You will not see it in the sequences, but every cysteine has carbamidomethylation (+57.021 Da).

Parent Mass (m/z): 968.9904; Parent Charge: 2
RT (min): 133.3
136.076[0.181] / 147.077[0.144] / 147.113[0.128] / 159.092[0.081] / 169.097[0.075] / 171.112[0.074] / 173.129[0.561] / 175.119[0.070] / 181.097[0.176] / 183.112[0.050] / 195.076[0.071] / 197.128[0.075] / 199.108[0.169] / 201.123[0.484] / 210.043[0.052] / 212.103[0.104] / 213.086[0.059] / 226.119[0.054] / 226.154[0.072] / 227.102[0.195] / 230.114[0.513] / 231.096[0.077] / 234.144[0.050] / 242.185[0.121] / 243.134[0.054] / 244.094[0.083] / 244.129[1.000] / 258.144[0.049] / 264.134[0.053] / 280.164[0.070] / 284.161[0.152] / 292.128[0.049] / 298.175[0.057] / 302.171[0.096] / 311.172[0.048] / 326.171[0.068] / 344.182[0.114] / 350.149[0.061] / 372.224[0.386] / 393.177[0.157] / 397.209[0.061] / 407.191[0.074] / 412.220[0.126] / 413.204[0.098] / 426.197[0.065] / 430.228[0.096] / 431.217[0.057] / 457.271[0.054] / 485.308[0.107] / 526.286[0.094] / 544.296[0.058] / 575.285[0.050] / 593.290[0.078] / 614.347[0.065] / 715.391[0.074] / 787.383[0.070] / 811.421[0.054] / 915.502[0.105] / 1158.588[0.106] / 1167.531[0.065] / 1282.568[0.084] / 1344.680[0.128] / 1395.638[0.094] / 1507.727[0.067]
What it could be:
- TVTQYWNESLTELKPQ 99%
Matched intensity: 75%
Bond coverage: 12 of 15
Protein: Probable methylmalonate-semialdehyde/malonate-semialdehyde dehydrogenase [acylating], mitochondrial (alh-8, P52713)
Protein's organism: Caenorhabditis elegans
Measured neutral mass: 1935.966 Da
Cleavage: one end was not made by the enzyme
Order not shown by the fragments: T1-V2, N7-E8, S9-L10
Matched peaks: 136.076 (imm(Y)) | 147.077 (y1) | 159.092 (imm(W)) | 173.129 (a2) | 183.112 (b2-H2O) | 201.123 (b2) | 212.103 (TQ-H2O internal) | 213.086 (TE-H2O internal) | 226.119 (y2-H2O) | 226.154 (KP internal) | 227.102 (y2-NH3) | 230.114 (TQ internal) | 231.096 (TE internal) | 242.185 (LK internal) | 243.134 (EL internal) | 244.094 (NE internal) | 244.129 (y2) | 264.134 (QY-CO internal) | 284.161 (b3-H2O) | 292.128 (QY internal) | 302.171 (b3) | 326.171 (LTE-H2O internal) | 344.182 (LTE internal) | 350.149 (YW internal) | 372.224 (y3) | 393.177 (TQY internal) | 412.220 (b4-H2O) | 413.204 (b4-NH3) | 430.228 (b4) | 485.308 (y4) | 575.285 (b5-H2O) | 593.290 (b5) | 614.347 (y5) | 715.391 (y6) | 915.502 (y8) | 1158.588 (y10) | 1344.680 (y11) | 1507.727 (y12)

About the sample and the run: Organisms in this study: Caenorhabditis elegans and Homo sapiens. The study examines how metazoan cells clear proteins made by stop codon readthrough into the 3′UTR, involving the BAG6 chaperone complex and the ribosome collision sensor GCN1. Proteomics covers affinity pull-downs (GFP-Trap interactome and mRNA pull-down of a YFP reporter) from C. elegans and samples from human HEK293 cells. For digestion, trypsin was used. The measurements used Q Exactive HF as the mass spectrometer and HCD for fragmentation.